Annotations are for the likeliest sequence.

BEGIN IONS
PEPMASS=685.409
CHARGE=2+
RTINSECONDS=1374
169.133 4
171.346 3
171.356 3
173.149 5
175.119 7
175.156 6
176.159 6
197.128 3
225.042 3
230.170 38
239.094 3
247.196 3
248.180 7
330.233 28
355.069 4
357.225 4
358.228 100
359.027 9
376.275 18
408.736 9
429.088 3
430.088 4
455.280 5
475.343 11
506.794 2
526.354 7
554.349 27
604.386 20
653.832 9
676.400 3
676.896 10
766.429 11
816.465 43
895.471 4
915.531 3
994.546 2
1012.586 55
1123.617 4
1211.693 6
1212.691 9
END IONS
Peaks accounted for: 376.275 -> y_1; 475.343 -> y_2; 604.386 -> y_3; 816.465 -> y_5; 408.736 -> y_5 2+; 915.531 -> y_6; 1012.586 -> y_7; 506.794 -> y_7 2+; 358.228 -> b_1; 455.280 -> b_2; 554.349 -> b_3; 766.429 -> b_5; 895.471 -> b_6; 994.546 -> b_7; 330.233 -> a_1; 526.354 -> a_3; 676.400 -> prec-H2O 2+; 676.896 -> prec-NH3 2+; 169.133 -> internal PV-CO; 197.128 -> internal PV; 230.170 -> cleaved tag
Likeliest peptide: [TMT6plex]-QPVPDEVK[TMT6plex]
Confidence: 99%
Modifications: a TMT 6/10/11-plex tag on the N-terminus and a TMT 6/10/11-plex tag on K8
Monoisotopic mass: 1368.8019 Da
Explained intensity: 81%
Bond coverage: 6 of 7
Residues whose order the peaks leave open: P4-D5

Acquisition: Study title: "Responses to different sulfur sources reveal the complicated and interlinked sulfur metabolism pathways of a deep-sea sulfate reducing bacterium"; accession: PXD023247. The specimen is from Oceanidesulfovibrio marinus. Digestion was done with trypsin. The measurements used Q Exactive Plus as the mass spectrometer and HCD for fragmentation.